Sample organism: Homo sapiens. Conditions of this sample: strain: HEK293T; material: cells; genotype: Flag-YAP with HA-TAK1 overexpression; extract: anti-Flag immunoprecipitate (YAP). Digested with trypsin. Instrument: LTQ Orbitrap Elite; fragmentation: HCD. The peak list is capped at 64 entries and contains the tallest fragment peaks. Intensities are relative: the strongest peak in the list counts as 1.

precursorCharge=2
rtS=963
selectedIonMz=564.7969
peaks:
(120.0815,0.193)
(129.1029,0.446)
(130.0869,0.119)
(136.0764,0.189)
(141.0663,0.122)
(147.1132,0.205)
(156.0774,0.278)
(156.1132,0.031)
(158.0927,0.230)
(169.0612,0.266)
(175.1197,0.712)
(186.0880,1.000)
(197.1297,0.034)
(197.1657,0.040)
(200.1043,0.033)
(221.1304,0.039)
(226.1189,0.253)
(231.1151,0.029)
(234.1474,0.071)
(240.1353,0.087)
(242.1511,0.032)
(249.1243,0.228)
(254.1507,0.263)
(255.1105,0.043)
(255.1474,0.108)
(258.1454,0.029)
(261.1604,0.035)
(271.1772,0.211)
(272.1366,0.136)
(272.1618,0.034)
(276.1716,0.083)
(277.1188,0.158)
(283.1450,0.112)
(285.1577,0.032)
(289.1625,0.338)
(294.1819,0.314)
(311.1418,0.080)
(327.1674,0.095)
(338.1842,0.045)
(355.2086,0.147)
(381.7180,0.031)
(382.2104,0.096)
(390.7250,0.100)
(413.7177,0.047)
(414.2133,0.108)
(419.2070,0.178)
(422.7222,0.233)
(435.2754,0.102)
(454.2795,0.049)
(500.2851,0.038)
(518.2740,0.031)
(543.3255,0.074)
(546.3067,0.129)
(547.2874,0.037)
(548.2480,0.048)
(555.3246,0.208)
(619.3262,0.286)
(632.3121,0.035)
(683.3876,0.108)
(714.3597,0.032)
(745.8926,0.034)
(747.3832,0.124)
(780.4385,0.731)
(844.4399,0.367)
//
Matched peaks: 175.12 -> y1 +R | 419.21 -> y3 +PM(ox) | 518.27 -> y4 +V | 619.33 -> y5 +T | 747.38 -> y6 +Q | 844.44 -> y7 +P | 422.72 -> y7++ | 186.09 -> b2 +AN | 285.16 -> b3 +V | 382.21 -> b4 +P | 355.21 -> y3-CH4SO | 454.28 -> y4-CH4SO | 555.32 -> y5-CH4SO | 683.39 -> y6-CH4SO | 780.44 -> y7-CH4SO | 390.73 -> y7-CH4SO++ | 413.72 -> y7-H2O++ | 414.21 -> y7-NH3++ | 169.06 -> b2-NH3 | 158.09 -> a2 | 327.17 -> PQT internal
Putative peptide: ANVPQTVPM(ox)R - 95%
Mods: oxidation on M9
Precursor error: +3.1 ppm
Organism: Homo sapiens
Observed mass: 1127.579 Da
Residues the ladder does not order: A1-N2, P8-M9